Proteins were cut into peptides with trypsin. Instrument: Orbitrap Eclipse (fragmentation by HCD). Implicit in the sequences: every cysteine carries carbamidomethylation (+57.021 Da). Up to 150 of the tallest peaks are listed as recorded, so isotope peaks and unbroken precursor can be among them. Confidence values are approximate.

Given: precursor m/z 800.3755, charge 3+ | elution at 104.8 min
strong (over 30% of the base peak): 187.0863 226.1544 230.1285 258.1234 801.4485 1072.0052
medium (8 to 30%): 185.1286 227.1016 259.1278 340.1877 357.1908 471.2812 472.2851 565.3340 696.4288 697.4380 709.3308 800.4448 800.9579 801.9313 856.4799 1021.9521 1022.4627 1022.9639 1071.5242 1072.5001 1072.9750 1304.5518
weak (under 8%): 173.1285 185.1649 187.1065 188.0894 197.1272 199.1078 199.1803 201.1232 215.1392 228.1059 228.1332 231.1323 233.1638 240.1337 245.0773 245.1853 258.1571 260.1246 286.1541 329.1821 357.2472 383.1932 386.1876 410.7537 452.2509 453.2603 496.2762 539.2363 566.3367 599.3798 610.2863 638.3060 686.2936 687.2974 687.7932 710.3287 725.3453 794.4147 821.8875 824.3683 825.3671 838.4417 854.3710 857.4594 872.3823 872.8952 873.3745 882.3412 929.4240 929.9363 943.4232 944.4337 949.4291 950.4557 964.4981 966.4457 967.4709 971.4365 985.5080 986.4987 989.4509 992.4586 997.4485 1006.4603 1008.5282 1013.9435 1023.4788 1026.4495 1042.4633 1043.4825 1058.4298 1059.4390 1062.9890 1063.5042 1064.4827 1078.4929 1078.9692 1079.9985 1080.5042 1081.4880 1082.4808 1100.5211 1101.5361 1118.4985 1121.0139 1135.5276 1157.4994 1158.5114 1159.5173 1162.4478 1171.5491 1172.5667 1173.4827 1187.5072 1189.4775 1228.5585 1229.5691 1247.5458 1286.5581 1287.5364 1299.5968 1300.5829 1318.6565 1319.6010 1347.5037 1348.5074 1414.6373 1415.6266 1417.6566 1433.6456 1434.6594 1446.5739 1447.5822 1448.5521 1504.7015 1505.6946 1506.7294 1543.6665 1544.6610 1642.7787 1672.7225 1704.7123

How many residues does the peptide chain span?
20 amino acid residues.

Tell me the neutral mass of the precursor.
A neutral mass of 2398.105 Da follows from (m/z − 1.00728) × 3.

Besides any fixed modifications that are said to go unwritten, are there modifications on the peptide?
Negative.

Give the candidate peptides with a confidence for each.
{"AWVWNTHADFADECPKPELL": "99%"}

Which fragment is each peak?
245.19 -> y2; 471.28 -> y4; 599.38 -> y5; 696.43 -> y6; 985.51 -> y8; 1100.52 -> y9; 1171.55 -> y10; 1318.66 -> y11; 1433.65 -> y12; 1504.70 -> y13; 1021.95 -> y17^2+; 258.12 -> b2; 357.19 -> b3; 966.45 -> b8; 1081.49 -> b9; 1228.56 -> b10; 1299.60 -> b11; 1414.64 -> b12; 1543.67 -> b13; 838.44 -> y7-18; 1415.63 -> y12-18; 1062.99 -> y18-17^2+; 949.43 -> b8-17; 230.13 -> a2; 340.19 -> internal PEL; 386.19 -> internal CPK; 452.25 -> internal PKPE; 539.24 -> internal WNTH; 565.33 -> internal PKPEL; 231.13 -> a2 isotope; 259.13 -> b2 isotope; 472.29 -> y4 isotope; 566.34 -> internal PKPEL isotope; 697.44 -> y6 isotope; 1229.57 -> b10 isotope; 1505.69 -> y13 isotope